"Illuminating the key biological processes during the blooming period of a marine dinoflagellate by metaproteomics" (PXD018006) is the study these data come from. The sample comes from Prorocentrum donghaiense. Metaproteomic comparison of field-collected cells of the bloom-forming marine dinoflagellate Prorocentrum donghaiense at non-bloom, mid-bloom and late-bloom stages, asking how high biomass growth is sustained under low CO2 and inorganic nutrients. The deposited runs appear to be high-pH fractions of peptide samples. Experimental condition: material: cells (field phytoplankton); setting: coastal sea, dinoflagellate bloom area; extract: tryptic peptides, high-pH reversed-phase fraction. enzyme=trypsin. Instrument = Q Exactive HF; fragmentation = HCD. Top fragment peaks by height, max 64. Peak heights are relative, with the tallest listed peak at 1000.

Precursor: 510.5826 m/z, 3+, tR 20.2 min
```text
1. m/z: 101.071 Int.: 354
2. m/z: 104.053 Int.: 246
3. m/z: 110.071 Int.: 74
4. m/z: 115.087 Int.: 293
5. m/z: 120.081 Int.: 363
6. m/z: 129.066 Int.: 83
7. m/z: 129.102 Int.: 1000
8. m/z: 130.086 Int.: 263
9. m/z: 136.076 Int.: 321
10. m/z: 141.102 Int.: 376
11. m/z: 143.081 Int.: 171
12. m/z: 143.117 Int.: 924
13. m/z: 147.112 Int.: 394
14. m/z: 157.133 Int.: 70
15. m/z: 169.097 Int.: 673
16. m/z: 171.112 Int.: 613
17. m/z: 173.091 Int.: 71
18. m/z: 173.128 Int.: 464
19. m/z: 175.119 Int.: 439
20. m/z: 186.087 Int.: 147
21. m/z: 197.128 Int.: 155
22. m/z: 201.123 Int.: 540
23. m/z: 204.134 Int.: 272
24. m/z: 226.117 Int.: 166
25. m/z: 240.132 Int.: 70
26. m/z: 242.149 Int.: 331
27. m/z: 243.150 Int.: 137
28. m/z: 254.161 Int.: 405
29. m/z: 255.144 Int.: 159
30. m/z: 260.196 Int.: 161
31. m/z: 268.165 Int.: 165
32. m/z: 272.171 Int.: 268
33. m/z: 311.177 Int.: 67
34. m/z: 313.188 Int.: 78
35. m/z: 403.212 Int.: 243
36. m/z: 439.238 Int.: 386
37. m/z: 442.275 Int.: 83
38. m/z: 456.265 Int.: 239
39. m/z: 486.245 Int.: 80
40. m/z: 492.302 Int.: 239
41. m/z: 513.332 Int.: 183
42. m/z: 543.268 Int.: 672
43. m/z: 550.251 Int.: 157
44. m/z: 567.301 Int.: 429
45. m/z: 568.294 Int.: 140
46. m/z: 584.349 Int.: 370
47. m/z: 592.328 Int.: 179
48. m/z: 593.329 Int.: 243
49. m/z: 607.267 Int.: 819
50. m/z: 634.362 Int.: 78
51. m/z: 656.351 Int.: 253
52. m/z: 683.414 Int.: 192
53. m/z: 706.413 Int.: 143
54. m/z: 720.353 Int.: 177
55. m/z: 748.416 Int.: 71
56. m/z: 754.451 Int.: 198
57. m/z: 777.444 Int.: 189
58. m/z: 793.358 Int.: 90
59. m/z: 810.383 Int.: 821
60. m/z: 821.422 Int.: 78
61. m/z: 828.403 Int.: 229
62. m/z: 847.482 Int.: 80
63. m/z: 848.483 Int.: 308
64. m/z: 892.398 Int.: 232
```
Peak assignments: 810.383 [b8+]; 607.267 [y5+]; 543.268 [y5-CH4SO+]; 175.119 [y1+]; 567.301 [b5+]; 254.161 [b2+]; 439.238 [b4+]; 101.071 [immonium Q]; 272.171 [y2+]; 656.351 [y6-CH4SO+]; 104.053 [immonium M]; 403.212 [y3+]; 892.398 [y8+]; 828.403 [y8-CH4SO+]; 720.353 [y6+]; 255.144 [y2-NH3+]; 550.251 [y4+]; 793.358 [b8-NH3+]; 486.245 [y4-CH4SO+]; 311.177 [b3+]
Peptide call: RPGQQAGDLGM[Oxidation]MPR, probability 90%; alternatively RPGQQAGDLGMM[Oxidation]PR, probability 10%
Positional isomers that this scan does not fully resolve.
Mods: oxidation on M11
Molecular formula: C61H104N22O20S2
Monoisotopic mass: 1528.7239 Da
Cleavages seen: 11 of 13
Order not fixed by the main ion series: R1-P2, G7-D8